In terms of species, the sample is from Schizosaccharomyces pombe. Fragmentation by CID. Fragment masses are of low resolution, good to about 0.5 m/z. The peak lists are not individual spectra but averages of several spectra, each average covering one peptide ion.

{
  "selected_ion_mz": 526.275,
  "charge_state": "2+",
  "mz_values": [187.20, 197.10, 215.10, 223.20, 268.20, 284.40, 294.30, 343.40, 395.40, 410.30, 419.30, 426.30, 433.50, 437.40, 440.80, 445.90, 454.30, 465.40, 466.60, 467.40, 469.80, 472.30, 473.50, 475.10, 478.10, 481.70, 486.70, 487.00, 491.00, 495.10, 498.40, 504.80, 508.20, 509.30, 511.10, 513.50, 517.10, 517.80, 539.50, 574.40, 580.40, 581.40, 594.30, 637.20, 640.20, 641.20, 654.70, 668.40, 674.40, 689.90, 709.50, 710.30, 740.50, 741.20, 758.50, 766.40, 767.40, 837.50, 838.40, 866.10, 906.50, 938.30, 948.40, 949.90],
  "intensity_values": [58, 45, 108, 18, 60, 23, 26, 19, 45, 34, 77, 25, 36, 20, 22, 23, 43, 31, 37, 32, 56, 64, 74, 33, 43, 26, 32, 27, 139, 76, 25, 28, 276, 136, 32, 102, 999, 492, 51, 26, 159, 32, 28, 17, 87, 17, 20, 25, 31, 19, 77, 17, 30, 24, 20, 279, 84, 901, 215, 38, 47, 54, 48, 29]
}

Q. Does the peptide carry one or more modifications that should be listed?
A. Nope.

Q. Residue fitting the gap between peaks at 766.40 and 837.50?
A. Between the peaks lies a gap of 71.10, matching alanine (A), for which the residue mass is 71.04.

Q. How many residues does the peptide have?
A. A total of 10 residues.

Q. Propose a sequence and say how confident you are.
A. LTAGEANTFK 99%

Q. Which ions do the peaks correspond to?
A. 187.20: a2, 197.10: b2-H2O, 215.10: b2, 268.20: b3-H2O, 294.30: y2, 395.40: y3, 454.30: b5-H2O, 472.30: b5, 517.10: p-H2O²⁺, 580.40: y5, 581.40: y5 iso1, 640.20: b7-NH3, 641.20: b7-NH3 iso1, 709.50: y6, 740.50: b8-H2O, 758.50: b8, 766.40: y7, 767.40: y7 iso1, 837.50: y8, 838.40: y8 iso1

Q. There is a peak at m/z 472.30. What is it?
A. m/z 472.30 = b5; the first 5 residues (LTAGE), charge 1+.

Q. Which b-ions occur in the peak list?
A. b2, b5 and b8.

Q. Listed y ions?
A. y2, y3, y5, y6, y7 and y8.